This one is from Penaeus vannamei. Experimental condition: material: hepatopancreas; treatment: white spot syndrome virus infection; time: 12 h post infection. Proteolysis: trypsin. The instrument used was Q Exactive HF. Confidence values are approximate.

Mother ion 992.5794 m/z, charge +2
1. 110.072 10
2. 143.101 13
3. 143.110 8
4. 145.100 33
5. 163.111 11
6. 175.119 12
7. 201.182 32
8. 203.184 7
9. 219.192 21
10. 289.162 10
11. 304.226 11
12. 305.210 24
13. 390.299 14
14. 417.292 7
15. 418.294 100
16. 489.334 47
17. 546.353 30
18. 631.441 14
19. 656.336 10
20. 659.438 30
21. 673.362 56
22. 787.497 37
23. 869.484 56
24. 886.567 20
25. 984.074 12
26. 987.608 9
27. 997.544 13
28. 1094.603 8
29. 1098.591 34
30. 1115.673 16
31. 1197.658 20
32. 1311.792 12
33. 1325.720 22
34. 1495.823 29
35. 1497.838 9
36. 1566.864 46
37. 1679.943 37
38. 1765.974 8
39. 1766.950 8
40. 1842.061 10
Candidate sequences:
1. [iTRAQ8plex]-LAGLQVTQPVPSSIGGR | 99%
PTMs: an iTRAQ 8-plex tag on the N-terminus
Share of listed intensity explained: 72%
Precursor neutral mass: 1983.144 Da
Residues the ladder does not order: P9-V10, P11-I14
Fragment matches: 175.119 = y(1), 289.162 = y(3), 390.299 = a(1), 418.294 = b(1), 489.334 = b(2), 546.353 = b(3), 631.441 = a(4), 656.336 = y(7)-NH3, 659.438 = b(4), 673.362 = y(7), 787.497 = b(5), 869.484 = y(9), 886.567 = b(6), 984.074 = parent-NH3++, 987.608 = b(7), 997.544 = y(10), 1098.591 = y(11), 1115.673 = b(8), 1197.658 = y(12), 1311.792 = b(10), 1325.720 = y(13), 1495.823 = y(15), 1566.864 = y(16)